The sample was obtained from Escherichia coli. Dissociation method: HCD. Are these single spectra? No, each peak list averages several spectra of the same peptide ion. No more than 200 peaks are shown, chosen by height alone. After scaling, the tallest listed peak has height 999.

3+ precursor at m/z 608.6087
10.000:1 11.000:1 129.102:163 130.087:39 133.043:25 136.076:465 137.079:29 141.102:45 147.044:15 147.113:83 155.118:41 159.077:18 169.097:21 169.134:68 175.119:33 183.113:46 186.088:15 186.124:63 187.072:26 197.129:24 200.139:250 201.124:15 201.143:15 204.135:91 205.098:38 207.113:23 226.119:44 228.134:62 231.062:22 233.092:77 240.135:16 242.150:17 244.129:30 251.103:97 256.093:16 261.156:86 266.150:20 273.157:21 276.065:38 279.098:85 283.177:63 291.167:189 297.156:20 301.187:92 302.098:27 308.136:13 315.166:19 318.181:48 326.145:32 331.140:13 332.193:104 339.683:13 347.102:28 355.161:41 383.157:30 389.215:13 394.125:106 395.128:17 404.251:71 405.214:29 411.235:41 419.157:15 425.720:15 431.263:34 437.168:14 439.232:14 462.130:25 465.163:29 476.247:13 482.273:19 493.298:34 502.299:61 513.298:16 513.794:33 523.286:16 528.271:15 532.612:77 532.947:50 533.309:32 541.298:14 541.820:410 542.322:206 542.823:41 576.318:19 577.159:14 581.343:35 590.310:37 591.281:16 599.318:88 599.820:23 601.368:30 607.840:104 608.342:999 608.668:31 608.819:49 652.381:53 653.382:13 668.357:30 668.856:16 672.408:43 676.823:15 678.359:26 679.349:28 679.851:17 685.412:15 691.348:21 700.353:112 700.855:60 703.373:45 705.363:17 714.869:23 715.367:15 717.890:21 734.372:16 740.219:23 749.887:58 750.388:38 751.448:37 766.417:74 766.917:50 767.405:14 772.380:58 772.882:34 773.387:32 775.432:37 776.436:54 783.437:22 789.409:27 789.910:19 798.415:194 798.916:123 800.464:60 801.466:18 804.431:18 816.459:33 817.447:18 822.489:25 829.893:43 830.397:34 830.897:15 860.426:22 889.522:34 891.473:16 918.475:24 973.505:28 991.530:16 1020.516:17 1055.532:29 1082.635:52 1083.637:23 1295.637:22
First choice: YDDAC[+58.0055]DPK[+58.0055]QAVAVANK
Confidence in the match: almost certain
Modified residues: carboxymethylation on C5 and carboxymethylation on K8; Formula: C76H118N20O30S; Theoretical neutral mass: 1822.8043 Da; Explained intensity: 22%
What each peak is: 129.102 y1-H2O, 130.087 y1-NH3, 136.076 Y immonium, 137.079 Y immonium M+1, 147.113 y1, 242.150 internal AVA, 244.129 y2-NH3, 251.103 a2, 261.156 y2, 279.098 b2, 301.187 y6++, 302.098 internal DDA, 315.166 y3-NH3, 332.193 y3, 394.125 b3, 395.128 b3 M+1, 431.263 y4, 437.168 a4, 465.163 b4, 502.299 y5, 601.368 y6, 672.408 y7, 783.437 y8-NH3, 800.464 y8, 801.466 y8 M+1